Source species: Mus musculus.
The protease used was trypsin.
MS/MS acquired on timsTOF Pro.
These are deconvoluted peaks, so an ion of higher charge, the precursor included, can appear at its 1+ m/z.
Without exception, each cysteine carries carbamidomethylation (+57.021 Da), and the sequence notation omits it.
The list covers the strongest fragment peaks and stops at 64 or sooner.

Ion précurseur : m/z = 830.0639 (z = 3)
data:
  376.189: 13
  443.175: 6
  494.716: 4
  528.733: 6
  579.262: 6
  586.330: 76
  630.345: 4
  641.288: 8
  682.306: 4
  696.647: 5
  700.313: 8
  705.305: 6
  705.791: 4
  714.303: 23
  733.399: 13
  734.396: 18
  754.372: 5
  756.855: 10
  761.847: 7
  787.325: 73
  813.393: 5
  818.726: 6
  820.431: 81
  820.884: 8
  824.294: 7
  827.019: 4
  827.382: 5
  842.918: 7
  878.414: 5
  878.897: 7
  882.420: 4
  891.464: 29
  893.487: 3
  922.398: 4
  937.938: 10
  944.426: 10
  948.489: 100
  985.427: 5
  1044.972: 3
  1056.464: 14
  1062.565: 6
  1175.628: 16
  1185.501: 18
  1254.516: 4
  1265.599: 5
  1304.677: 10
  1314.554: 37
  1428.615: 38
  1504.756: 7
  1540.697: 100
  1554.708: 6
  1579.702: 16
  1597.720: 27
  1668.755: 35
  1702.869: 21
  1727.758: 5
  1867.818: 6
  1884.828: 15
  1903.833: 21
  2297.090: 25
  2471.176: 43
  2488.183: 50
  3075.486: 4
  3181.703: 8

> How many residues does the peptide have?
24 residues.

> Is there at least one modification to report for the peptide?
No, there is none to report.

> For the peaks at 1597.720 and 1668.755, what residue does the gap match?
Delta = 71.035; match: alanine (A) (residue mass 71.037).

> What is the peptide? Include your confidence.
#1 DREGEAEPTAEQNLGASFPLGGSR: almost certain

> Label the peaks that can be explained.
y4 (376.189); y6 (586.330); y7 (733.399); y8 (820.431); y9 (891.464); y10 (948.489); y12 (1175.628); b7 (787.325); b9 (985.427); b10 (1056.464); b10++ (528.733); b11 (1185.501); b13++ (714.303); b14 (1540.697); b15 (1597.720); b16 (1668.755); y17-NH3++ (842.918); b13-H2O++ (705.305); b13-NH3++ (705.791); b14-H2O++ (761.847); b15-H2O (1579.702); b18-H2O (1884.828); precursor (2488.183); internal-PTAEQN (641.288)

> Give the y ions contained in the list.
y4, y6, y7, y8, y9, y10 and y12.

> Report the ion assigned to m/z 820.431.
mz=820.431; ion=y8; description=the last 8 residues (SFPLGGSR), charge 1+

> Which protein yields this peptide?
Spermatogenesis associated 31 subfamily D, member 1D (Spata31d1d, E9Q5W2), residues 350 to 373.